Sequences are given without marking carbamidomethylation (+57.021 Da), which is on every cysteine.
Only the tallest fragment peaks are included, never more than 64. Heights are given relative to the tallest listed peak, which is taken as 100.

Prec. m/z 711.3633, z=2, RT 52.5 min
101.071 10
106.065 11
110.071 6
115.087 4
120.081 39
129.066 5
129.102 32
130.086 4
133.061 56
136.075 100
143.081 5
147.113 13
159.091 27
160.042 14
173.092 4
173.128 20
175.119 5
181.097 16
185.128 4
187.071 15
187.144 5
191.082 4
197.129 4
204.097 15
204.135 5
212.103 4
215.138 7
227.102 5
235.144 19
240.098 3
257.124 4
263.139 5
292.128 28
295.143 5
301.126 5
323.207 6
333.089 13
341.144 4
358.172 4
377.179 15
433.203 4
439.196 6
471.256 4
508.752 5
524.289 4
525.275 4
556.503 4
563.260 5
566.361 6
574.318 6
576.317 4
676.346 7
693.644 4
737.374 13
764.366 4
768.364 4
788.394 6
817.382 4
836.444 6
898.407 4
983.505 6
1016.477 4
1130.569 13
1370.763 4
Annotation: 147.113 (y1 +K) | 204.135 (y2 +G) | 574.318 (y5 +LQE) | 737.374 (y6 +Y) | 836.444 (y7 +V) | 983.505 (y8 +F) | 1130.569 (y9 +F) | 292.128 (b2 +YQ) | 439.196 (b3 +F) | 129.102 (y1-18) | 130.086 (y1-17) | 101.071 (imm. Q) | 120.081 (imm. F) | 136.075 (imm. Y)
Proposed peptides:
1) YQFFVYLQEGK (90%)
Elemental formula: C70H96N14O18; Matched intensity: 41%; Cleavages seen: 7 of 10; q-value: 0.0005; Source protein: Phosphatidylethanolamine-binding protein 4 (PEBP4, Q96S96); Organism: Homo sapiens

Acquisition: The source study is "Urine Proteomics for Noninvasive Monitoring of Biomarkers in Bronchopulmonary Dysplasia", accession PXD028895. The sample originates from Homo sapiens. Experimental condition: material: urine; time: within 72 hours of birth; extract: MStern Blotting tryptic digest. The proteins had been digested by trypsin. Note that the data were acquired on Q Exactive with HCD fragmentation.